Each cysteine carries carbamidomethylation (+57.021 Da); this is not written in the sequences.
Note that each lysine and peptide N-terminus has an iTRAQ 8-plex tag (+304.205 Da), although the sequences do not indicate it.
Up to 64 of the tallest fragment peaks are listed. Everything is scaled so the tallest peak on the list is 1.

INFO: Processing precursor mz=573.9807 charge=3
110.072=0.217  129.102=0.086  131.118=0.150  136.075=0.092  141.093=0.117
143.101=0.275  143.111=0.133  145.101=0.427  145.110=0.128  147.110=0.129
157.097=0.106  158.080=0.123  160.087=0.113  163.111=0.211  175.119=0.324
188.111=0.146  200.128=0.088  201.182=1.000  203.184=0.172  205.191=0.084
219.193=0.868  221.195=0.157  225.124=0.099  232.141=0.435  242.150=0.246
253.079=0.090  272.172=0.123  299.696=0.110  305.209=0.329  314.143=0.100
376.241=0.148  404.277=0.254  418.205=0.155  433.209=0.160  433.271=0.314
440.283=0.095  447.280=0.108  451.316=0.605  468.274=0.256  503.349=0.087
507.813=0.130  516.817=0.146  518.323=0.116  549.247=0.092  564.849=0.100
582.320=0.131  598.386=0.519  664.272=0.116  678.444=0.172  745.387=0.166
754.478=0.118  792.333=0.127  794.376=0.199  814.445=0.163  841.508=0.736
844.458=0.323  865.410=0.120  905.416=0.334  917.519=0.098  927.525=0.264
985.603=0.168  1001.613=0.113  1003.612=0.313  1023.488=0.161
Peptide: QCSNATGVFK
Conf.: 99%
Not ruled out: nothing close
Elemental formula: C60[13C]14H122N20[15N]2O22S | Monoisotopic mass: 1718.9235 Da | Mass error: -1.9 ppm | Share of listed intensity explained: 16% | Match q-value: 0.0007 | Organism: Penaeus vannamei | Neutral mass: 1718.920 Da | Peptide ends: one end was not made by the enzyme | Order not shown by the fragments: C2-N4
Fragment ions:
299.696 y2^2+
433.271 b1
451.316 y1
598.386 y2
754.478 y4
794.376 b4
865.410 b5
1023.488 b7

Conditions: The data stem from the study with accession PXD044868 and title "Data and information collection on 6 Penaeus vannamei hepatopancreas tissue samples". Sample origin: Penaeus vannamei. Recorded for this sample: material: hepatopancreas; treatment: white spot syndrome virus infection; time: 12 h post infection. The protein sample was treated with trypsin for digestion. Data acquired on Q Exactive HF.